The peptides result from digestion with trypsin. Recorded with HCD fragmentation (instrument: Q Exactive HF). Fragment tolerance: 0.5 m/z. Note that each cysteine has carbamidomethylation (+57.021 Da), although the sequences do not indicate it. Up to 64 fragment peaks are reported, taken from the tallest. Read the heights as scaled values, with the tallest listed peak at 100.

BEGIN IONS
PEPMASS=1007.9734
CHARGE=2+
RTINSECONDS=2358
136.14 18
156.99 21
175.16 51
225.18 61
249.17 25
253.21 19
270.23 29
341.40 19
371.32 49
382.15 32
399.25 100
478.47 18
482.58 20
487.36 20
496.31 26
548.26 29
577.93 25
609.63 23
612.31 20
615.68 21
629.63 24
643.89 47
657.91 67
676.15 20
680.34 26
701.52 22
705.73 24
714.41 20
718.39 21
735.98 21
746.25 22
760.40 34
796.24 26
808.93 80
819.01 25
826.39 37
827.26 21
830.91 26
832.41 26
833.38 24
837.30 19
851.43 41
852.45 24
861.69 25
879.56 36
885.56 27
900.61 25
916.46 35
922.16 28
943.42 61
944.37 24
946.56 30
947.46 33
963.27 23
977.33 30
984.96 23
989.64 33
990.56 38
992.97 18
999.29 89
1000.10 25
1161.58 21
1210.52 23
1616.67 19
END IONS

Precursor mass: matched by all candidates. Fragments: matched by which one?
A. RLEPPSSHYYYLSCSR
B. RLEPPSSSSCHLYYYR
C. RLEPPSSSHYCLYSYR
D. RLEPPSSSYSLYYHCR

Answer: C, RLEPPSSSHYCLYSYR.

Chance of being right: 99%
Identified fragments: y1 = 175.16 | y5 = 701.52 | y8 = 1161.58 | y12 2+ = 760.40 | y13 = 1616.67 | y13 2+ = 808.93 | b2 = 270.23 | b3 = 399.25 | b4 = 496.31 | b6 = 680.34 | b10 2+ = 577.93 | b11 2+ = 657.91 | b12 2+ = 714.41 | b2-NH3 = 253.21 | b3-NH3 = 382.15 | b4-H2O = 478.47 | b8-NH3 = 837.30 | a3 = 371.32 | p-H2O 2+ = 999.29 | immonium Y = 136.14